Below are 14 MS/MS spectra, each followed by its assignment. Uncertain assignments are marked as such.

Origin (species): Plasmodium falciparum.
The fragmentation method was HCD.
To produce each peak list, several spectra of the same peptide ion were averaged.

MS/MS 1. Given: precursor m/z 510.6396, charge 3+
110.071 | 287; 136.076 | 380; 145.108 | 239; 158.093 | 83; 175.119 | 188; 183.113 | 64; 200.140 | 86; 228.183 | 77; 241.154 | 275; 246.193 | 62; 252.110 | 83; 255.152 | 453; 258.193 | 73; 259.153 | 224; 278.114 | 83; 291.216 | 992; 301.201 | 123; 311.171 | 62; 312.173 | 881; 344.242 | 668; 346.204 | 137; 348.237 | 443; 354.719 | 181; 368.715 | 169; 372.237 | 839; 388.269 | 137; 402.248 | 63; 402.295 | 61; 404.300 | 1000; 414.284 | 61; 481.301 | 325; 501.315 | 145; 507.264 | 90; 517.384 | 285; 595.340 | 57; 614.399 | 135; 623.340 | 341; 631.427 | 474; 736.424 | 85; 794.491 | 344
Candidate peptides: {"(itraq4)-GGLHNIYNILK(itraq4)": "99%"}
Explained intensity: 75%
Peaks accounted for:
ion	m/z
immonium H	110.071
immonium Y	136.076
cleaved tag	145.108
int HN	252.110
b4(2+)	255.152
b2	259.153
int YN	278.114
y1	291.216
b5(2+)	312.173
a3	344.242
b6(2+)	368.715
b3	372.237
y2	404.300
b8(2+)	507.264
y3	517.384
a5	595.340
y4-NH3	614.399
b5	623.340
y4	631.427
b6	736.424
y5	794.491

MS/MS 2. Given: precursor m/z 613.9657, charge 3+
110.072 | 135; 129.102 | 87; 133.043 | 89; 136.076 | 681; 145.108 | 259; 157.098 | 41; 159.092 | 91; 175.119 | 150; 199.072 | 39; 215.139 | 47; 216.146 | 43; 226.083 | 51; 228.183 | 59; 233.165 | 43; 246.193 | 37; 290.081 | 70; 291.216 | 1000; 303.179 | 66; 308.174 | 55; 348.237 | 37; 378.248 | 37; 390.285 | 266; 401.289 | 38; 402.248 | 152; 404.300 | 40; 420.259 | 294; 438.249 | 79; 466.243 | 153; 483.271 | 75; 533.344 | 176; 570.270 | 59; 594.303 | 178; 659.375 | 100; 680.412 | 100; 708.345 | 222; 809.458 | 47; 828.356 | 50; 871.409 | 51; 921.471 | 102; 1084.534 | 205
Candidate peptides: {"(itraq4)-ASYQNYC(cam)EFLEK(itraq4)": "99%"}
Explained intensity: 67%
Peaks accounted for:
ion	m/z
immonium C(cam)	133.043
immonium Y	136.076
cleaved tag	145.108
b1	216.146
int C(cam)E	290.081
y1	291.216
b2	303.179
y2-H2O	402.248
y2	420.259
a3	438.249
b3	466.243
y3	533.344
b4	594.303
y4	680.412
b5	708.345
y5	809.458
b6	871.409

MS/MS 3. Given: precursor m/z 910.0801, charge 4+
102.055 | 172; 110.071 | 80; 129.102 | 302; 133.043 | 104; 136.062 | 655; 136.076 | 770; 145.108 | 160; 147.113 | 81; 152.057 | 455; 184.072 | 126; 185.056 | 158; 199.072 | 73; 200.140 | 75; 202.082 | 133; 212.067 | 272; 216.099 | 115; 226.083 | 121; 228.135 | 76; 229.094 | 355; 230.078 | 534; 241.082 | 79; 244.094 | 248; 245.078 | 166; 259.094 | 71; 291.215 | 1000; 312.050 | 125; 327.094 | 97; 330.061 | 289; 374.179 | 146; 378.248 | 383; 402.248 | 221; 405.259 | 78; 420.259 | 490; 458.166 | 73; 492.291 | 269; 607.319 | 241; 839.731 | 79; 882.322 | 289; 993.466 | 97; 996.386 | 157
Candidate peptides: {"(itraq4)-DNYDDDNC(cam)DNYDNYDNDNENDNC(cam)DNSK(itraq4)": "90%"}
Explained intensity: 38% | Source protein: Putative E3 ubiquitin-protein ligase protein PFF1365c (PFF1365c, C6KTB7)
Peaks accounted for:
ion	m/z
immonium E	102.055
immonium C(cam)	133.043
immonium Y	136.076
cleaved tag	145.108
y1	291.215
b2	374.179
y2	378.248
y3	492.291
y4	607.319
b6	882.322

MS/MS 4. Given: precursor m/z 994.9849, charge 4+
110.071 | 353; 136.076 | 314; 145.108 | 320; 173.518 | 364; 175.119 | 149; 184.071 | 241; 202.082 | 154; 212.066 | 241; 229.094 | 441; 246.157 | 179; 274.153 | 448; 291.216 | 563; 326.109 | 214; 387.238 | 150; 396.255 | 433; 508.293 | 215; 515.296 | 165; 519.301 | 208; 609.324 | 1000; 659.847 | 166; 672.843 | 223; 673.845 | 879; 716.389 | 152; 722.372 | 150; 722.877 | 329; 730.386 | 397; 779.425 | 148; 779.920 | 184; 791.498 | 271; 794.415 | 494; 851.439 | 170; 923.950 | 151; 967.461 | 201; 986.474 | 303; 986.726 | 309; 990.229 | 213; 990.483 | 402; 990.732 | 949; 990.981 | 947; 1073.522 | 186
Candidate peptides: {"(itraq4)-EIQNNK(itraq4)SDEIQNNNNSC(cam)EIFNNYDK(itraq4)NNK(itraq4)": "99%"}
Explained intensity: 76%
Peaks accounted for:
ion	m/z
immonium Y	136.076
cleaved tag	145.108
int NS-H2O	184.071
int NS	202.082
int NN	229.094
a1	246.157
b1	274.153
y1	291.216
b2	387.238
y4(2+)	396.255
b6(2+)	508.293
b3	515.296
y3	519.301
b8(2+)	609.324
b9(2+)	673.845
y9(2+)	722.877
b10(2+)	730.386
y10(2+)	779.425
y10(2+) 13C	779.920
y4	791.498
b11(2+)	794.415
b12(2+)	851.439
y12(2+)	923.950
p-H2O(4+)	990.483
p-NH3(4+)	990.732
p-NH3(4+) 13C	990.981

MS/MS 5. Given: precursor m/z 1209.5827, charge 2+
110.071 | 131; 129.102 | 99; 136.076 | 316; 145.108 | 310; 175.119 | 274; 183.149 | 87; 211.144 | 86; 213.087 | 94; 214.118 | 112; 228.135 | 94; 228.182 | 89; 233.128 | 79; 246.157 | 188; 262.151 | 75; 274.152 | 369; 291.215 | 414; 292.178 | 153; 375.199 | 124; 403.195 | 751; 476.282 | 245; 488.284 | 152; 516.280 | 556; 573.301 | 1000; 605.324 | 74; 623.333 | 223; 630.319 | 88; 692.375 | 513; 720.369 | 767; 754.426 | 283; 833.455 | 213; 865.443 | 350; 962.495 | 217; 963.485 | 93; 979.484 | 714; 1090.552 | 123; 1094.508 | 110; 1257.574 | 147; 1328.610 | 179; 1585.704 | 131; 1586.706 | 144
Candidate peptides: {"(itraq4)-EELGFIEQAYDNPYETLSR": "99%"}
Explained intensity: 80%
Peaks accounted for:
ion	m/z
immonium Y	136.076
cleaved tag	145.108
y1	175.119
a1	246.157
y2	262.151
b1	274.152
a2	375.199
b2	403.195
y4	476.282
a3	488.284
b3	516.280
b4	573.301
y5	605.324
a5	692.375
b5	720.369
b6	833.455
y7	865.443
b7	962.495
b7 13C	963.485
y8	979.484
b8	1090.552
y9	1094.508
y10	1257.574
y11	1328.610
y13	1585.704
y13 13C	1586.706

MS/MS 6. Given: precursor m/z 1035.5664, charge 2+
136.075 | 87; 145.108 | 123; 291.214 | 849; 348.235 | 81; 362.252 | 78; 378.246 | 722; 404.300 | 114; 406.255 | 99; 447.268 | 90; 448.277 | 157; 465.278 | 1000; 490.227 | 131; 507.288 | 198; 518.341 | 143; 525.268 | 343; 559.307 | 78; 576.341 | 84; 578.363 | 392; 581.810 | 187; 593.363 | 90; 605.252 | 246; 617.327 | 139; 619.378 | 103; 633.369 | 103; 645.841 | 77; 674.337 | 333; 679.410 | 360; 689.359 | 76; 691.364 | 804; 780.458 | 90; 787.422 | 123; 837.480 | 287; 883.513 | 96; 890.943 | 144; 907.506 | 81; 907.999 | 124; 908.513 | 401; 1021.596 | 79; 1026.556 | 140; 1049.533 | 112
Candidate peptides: {"(itraq4)-FRQDLMNIAGTTLSSK(itraq4)": "99%"}
Explained intensity: 74%
Peaks accounted for:
ion	m/z
cleaved tag	145.108
y1	291.214
y2	378.246
y3-H2O	447.268
b2	448.277
y3	465.278
b3-NH3	559.307
b3	576.341
y4	578.363
b8(2+)	581.810
b9(2+)	617.327
b10(2+)	645.841
b4-NH3	674.337
y5	679.410
b4	691.364
y6	780.458
b5-NH3	787.422
y7	837.480
y8	908.513
y9	1021.596
p-H2O(2+)	1026.556
b7	1049.533

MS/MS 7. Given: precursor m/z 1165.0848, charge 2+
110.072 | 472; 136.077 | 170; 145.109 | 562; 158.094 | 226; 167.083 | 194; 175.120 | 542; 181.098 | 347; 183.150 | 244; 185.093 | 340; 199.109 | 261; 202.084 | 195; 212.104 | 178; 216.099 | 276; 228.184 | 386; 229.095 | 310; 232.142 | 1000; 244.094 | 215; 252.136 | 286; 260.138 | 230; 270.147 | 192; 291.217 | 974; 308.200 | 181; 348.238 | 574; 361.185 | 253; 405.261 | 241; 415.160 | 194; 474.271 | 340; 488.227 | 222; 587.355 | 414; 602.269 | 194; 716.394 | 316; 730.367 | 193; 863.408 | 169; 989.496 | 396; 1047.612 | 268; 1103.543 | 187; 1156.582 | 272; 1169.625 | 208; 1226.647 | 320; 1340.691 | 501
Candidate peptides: {"(itraq4)-DNNNK(itraq4)DNGPLNEEILEGR": "99%"}
Explained intensity: 55% | Source protein: Glutathione reductase (GR, O15770)
Peaks accounted for:
ion	m/z
cleaved tag	145.109
y1-NH3	158.094
y1	175.120
int NE-CO	216.099
int NN	229.095
y2	232.142
int NE	244.094
b1	260.138
y3	361.185
y4	474.271
b3	488.227
y5	587.355
b4	602.269
y6	716.394
b13-NH3(2+)	863.408
b6	989.496
b7	1103.543
p-NH3(2+)	1156.582
y10	1169.625
y11	1226.647
y12	1340.691

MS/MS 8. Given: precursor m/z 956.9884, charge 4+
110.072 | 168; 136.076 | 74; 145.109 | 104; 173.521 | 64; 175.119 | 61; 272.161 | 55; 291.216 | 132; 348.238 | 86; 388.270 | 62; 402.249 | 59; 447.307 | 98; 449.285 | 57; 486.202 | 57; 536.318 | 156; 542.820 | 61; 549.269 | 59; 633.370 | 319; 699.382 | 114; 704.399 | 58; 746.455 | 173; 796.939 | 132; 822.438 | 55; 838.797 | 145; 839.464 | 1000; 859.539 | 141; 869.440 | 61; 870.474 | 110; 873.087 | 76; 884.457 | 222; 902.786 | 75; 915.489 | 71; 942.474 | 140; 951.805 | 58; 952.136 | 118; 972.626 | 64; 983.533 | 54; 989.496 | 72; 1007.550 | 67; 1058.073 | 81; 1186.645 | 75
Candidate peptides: {"(itraq4)-FHEFHSPALEDADFDNK(itraq4)PMVLLVGQYSTGK(itraq4)": "90%"}
Explained intensity: 25%
Peaks accounted for:
ion	m/z
immonium H	110.072
immonium Y	136.076
cleaved tag	145.109
y1	291.216
y2	348.238
y3	449.285
y4	536.318
b8(2+)	549.269
y5	699.382
y7	884.457
y8	983.533

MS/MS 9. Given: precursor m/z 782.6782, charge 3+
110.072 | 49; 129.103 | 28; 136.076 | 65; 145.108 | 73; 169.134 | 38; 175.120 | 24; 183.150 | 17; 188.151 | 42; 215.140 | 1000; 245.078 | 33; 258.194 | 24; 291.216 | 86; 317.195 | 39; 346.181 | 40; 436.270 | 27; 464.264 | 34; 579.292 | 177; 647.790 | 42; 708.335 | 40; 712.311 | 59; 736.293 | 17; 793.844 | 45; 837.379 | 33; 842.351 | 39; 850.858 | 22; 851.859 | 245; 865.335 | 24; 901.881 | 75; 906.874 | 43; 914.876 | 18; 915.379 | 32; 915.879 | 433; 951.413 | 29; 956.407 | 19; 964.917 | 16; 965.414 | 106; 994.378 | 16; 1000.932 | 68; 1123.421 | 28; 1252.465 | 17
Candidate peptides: {"(itraq4)-ATFDEEEGRDEYDEVAMPV": "99%"}
Explained intensity: 75%
Peaks accounted for:
ion	m/z
immonium Y	136.076
cleaved tag	145.108
a1	188.151
y2	215.140
int DE	245.078
b2	317.195
y3	346.181
a3	436.270
b3	464.264
b4	579.292
b10(2+)	647.790
b5	708.335
b11(2+)	712.311
b12(2+)	793.844
b6	837.379
b13-H2O(2+)	842.351
b14-H2O(2+)	906.874
b14(2+)	915.879
b15-H2O(2+)	956.407
b15(2+)	965.414
b16(2+)	1000.932

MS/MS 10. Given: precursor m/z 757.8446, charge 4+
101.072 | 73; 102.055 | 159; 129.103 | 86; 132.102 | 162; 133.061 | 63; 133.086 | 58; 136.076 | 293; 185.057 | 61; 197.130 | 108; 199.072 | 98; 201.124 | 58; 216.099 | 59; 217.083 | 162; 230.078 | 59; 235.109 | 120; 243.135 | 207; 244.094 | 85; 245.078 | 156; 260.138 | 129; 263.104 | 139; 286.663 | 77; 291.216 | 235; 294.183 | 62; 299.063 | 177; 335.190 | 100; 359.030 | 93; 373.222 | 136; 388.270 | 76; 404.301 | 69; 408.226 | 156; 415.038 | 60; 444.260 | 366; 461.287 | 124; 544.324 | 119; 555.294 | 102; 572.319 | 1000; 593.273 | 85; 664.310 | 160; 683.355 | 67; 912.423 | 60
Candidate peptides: {"(itraq4)-DIAQPPVNFQNDQNSNTFDFDTDEL": "60%"}
Peaks accounted for:
ion	m/z
immonium Q	101.072
immonium E	102.055
y1	132.102
y2-H2O	243.135
b1	260.138
int PPV	294.183
b2	373.222
int PPVN	408.226
b3	444.260
a4	544.324
b4-NH3	555.294
b4	572.319
int PPVNFQ	683.355

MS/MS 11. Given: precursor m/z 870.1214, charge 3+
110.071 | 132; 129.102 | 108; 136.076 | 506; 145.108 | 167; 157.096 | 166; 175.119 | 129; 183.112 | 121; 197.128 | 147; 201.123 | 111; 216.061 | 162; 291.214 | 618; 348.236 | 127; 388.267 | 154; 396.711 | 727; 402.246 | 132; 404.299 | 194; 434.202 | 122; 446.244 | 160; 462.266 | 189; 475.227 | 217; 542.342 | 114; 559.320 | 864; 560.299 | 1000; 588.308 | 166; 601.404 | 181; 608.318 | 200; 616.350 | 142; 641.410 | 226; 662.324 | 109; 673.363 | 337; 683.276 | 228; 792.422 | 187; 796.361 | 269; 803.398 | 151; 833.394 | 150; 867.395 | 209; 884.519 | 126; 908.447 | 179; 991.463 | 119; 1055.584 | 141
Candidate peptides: {"(itraq4)-C(cam)FC(cam)ALAAGGLGAFIGNPADLSLIR": "90%"}
Explained intensity: 17%
Peaks accounted for:
ion	m/z
cleaved tag	145.108
y1	175.119
b2-H2O	434.202
y5	601.404
b4	683.276
b5	796.361
b6	867.395
y8	884.519
y10	1055.584

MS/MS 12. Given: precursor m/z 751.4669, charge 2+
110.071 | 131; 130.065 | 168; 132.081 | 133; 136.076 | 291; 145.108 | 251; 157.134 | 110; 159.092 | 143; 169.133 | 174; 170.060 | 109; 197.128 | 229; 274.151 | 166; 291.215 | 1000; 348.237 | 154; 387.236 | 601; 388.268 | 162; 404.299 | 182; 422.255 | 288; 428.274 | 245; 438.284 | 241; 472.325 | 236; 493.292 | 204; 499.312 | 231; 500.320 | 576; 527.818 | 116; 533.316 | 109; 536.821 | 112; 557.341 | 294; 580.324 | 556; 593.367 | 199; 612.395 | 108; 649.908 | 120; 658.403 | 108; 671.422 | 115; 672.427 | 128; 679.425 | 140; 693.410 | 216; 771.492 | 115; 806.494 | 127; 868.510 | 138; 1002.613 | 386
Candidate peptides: {"(itraq4)-ELLPVLISAMK(itraq4)": "99%"}
Explained intensity: 55%
Peaks accounted for:
ion	m/z
cleaved tag	145.108
int PV-CO	169.133
int PV	197.128
b1	274.151
y1	291.215
b2	387.236
y2	422.255
a3	472.325
y3	493.292
b3	500.320
y4	580.324
y5	693.410
y6	806.494
y8	1002.613

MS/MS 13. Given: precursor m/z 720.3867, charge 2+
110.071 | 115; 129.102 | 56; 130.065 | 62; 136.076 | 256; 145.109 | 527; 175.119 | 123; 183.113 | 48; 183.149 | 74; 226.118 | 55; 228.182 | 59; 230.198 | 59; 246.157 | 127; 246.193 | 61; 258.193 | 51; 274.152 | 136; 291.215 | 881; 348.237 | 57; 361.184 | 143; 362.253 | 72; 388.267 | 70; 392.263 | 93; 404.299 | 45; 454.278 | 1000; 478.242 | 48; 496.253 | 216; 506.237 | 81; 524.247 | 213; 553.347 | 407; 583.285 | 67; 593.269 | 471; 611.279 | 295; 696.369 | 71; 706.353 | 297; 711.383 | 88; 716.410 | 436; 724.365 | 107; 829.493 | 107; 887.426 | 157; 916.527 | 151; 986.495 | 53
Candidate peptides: {"(itraq4)-ESYSIYVYK(itraq4)": "99%"}
Explained intensity: 85%
Peaks accounted for:
ion	m/z
immonium Y	136.076
cleaved tag	145.109
a1	246.157
b1	274.152
y1	291.215
b2	361.184
y2	454.278
a3	496.253
b3-H2O	506.237
b3	524.247
y3	553.347
a4	583.285
b4-H2O	593.269
b4	611.279
a5	696.369
b5-H2O	706.353
p-H2O(2+)	711.383
y4	716.410
b5	724.365
y5	829.493
b6	887.426
y6	916.527
b7	986.495

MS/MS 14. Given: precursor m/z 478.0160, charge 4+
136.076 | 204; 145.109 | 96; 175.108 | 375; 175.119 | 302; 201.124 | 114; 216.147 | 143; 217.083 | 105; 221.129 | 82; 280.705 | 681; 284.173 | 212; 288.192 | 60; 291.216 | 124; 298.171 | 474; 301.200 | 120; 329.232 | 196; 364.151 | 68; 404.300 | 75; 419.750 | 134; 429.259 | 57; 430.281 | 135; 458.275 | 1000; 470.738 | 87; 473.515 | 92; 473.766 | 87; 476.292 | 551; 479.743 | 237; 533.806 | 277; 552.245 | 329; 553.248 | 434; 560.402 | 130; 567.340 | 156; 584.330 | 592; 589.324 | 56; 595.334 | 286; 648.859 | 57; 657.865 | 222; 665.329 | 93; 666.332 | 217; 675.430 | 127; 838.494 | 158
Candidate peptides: {"(itraq4)-ALEHFTDLYDIK(itraq4)R": "99%"}
Explained intensity: 76%
Peaks accounted for:
ion	m/z
immonium Y	136.076
cleaved tag	145.109
y1	175.119
b1	216.147
int TD	217.083
y3(2+)	280.705
b4(2+)	298.171
b2	329.232
int FTD	364.151
y5(2+)	419.750
a3	430.281
b3	458.275
b7-H2O(2+)	470.738
p-H2O(4+)	473.515
p-NH3(4+)	473.766
y6(2+)	476.292
b7(2+)	479.743
y7(2+)	533.806
y3	560.402
a4	567.340
y8(2+)	584.330
b4	595.334
y9-H2O(2+)	648.859
y9(2+)	657.865
b10-H2O(2+)	666.332
y4	675.430
y5	838.494